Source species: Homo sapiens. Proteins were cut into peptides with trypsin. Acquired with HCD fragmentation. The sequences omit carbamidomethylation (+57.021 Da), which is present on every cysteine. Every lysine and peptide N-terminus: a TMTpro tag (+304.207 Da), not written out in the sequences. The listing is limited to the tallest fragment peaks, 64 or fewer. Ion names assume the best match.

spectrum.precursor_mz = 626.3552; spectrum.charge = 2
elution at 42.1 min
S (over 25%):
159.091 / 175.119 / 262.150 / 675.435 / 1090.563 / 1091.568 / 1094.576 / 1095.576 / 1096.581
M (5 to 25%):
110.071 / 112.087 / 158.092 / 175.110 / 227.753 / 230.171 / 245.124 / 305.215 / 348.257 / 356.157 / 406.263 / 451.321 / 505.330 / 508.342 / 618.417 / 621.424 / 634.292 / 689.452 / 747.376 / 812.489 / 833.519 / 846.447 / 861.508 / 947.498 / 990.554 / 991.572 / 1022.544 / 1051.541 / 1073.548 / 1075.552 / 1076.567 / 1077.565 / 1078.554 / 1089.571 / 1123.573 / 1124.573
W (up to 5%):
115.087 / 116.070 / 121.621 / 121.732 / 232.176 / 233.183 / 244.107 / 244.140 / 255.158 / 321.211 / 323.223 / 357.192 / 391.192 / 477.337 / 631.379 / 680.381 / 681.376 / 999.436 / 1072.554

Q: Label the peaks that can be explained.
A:
112.087 imm(R-NH3)
158.092 y(1)-NH3
159.091 imm(W)
175.119 y(1)
244.140 y(2)-H2O
245.124 y(2)-NH3
262.150 y(2)
305.215 whole tag
357.192 internal LGW
391.192 y(3)
406.263 b(1)
477.337 a(2)
505.330 b(2)
618.417 b(3)
634.292 y(5)
675.435 b(4)
747.376 y(6)
833.519 a(5)
846.447 y(7)
861.508 b(5)
990.554 b(6)

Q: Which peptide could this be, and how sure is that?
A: TVLGWESR - secure, 99%